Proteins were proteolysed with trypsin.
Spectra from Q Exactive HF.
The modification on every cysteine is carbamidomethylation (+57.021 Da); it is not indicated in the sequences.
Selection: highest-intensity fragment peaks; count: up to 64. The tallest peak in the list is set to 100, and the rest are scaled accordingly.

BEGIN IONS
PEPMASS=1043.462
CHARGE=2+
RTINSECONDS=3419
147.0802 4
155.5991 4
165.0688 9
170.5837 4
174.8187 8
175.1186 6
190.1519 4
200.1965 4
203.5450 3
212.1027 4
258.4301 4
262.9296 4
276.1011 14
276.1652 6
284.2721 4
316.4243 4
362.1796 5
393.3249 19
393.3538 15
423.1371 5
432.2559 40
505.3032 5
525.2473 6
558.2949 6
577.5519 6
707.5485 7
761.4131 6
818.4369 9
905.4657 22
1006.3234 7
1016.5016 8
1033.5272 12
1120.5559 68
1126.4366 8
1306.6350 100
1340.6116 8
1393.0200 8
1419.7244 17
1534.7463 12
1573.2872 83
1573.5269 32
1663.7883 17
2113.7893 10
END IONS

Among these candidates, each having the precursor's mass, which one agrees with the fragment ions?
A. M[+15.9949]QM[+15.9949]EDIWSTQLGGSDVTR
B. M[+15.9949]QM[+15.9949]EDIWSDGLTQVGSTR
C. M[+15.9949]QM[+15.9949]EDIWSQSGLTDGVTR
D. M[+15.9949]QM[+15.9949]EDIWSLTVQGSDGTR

Best fit: C
For the b and y ions, the match counts are 10 for A, 10 for B, 14 for C and 10 for D.

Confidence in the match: 99%
Fragment matches: y12 = 1306.6350 | y11 = 1120.5559 | y4 = 432.2559 | y9 = 905.4657 | y13 = 1419.7244 | y15 = 1663.7883 | b2 = 276.1011 | y14 = 1534.7463 | y10 = 1033.5272 | y8 = 818.4369 | y10-NH3 = 1016.5016 | y7 = 761.4131 | y2 = 276.1652 | y1 = 175.1186 | b3 = 423.1371 | b2-CH4SO = 212.1027